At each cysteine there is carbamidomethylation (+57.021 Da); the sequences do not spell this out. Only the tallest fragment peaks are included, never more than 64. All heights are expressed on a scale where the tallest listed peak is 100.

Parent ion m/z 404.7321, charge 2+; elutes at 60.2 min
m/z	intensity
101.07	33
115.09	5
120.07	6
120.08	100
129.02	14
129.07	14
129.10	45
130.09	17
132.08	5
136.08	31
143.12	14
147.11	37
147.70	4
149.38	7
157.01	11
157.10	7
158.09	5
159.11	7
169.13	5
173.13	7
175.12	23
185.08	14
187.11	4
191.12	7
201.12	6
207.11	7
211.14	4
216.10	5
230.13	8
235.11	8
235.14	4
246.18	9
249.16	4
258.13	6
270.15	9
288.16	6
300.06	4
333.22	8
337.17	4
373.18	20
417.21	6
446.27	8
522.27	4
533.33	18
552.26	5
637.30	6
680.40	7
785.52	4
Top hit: GAFSLSVK
Confidence: 98%
Alternatives: nothing close
Modified residues: none
Molecular formula: C37H61N9O11
Precursor mass error: +0.7 ppm
Explained intensity: 59%
Cleavages seen: 5 of 7
Protein's organism: Homo sapiens
Order taken from the database: G1-A2, S4-L5
Matched peaks:
101.07	33	a2
115.09	5	?
120.07	6	?
120.08	100	imm(F)
129.02	14	?
129.07	14	b2
129.10	45	y1-H2O
130.09	17	y1-NH3
132.08	5	?
136.08	31	?
143.12	14	?
147.11	37	y1
147.70	4	?
149.38	7	?
157.01	11	?
157.10	7	?
158.09	5	?
159.11	7	internal SV-CO
169.13	5	?
173.13	7	internal SL-CO
175.12	23	?
185.08	14	?
187.11	4	internal SV
191.12	7	?
201.12	6	internal SL
207.11	7	internal FS-CO
211.14	4	?
216.10	5	?
230.13	8	?
235.11	8	internal FS
235.14	4	?
246.18	9	y2
249.16	4	?
258.13	6	b3-H2O
270.15	9	internal SLS-H2O
288.16	6	internal SLS
300.06	4	?
333.22	8	y3
337.17	4	?
373.18	20	?
417.21	6	?
446.27	8	?
522.27	4	?
533.33	18	y5
552.26	5	?
637.30	6	?
680.40	7	y6
785.52	4	?

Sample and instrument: Sampled organism(s): Homo sapiens. Sample details: strain: OSU-CLL; material: cells; treatment: alkyne-tagged analog 19; time: 2 h; extract: click-chemistry biotin azide streptavidin pull-down, tryptic digest. Digestion was done with trypsin. Fragmentation was carried out by HCD, with Orbitrap Fusion Lumos as the instrument.